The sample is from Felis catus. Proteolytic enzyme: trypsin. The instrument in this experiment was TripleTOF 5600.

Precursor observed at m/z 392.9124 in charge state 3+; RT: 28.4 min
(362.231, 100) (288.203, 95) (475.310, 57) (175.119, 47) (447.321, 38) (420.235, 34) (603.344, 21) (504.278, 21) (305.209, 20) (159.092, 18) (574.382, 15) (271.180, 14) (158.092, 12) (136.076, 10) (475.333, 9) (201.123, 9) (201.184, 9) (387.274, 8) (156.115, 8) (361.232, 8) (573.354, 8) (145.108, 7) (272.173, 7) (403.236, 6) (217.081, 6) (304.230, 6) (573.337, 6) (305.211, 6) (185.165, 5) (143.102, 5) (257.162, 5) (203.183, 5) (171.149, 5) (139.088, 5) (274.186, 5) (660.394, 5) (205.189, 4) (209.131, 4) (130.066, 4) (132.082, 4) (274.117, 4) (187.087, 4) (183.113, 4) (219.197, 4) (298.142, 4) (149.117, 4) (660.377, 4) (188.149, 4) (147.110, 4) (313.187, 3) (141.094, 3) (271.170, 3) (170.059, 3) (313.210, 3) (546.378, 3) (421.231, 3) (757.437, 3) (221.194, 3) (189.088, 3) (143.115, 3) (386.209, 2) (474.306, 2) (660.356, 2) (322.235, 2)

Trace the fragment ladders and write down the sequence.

Precursor neutral mass is 1175.715 Da (m/z 392.9124, charge state 3+).

y-ion series, C-terminus onward, starting at 19.018 (water plus a proton):
y1 175.119: +156.101 = R
y2 288.203: +113.084 = L/I
y3 403.236: +115.033 = D
y4 504.278: +101.042 = T
y5 603.344: +99.066 = V
Last y -> MH+ (whole peptide): 573.38 = a gap, perhaps L/I + R, after taking off the terminal +304.21

Start at 1.007 (a proton) and follow the b series from the N-terminus:
b1 362.231: +361.224 = G with the terminal +304.21
b2 475.310: +113.079 = L/I
b3 574.382: +99.072 = V

So the match is (+304.21)-GLVVTDLR, and its mass works out to 1175.718 Da. The ladders do not distinguish L from I.

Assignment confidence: confident
Peak assignments: 175.119 y1, 288.203 y2, 403.236 y3, 504.278 y4, 603.344 y5, 362.231 b1, 475.310 b2, 574.382 b3, 158.092 y1-NH3, 271.180 y2-NH3, 386.209 y3-NH3, 447.321 a2, 183.113 internal VT-H2O, 189.088 internal TD-CO, 201.123 internal VT, 217.081 internal TD, 305.211 cleaved tag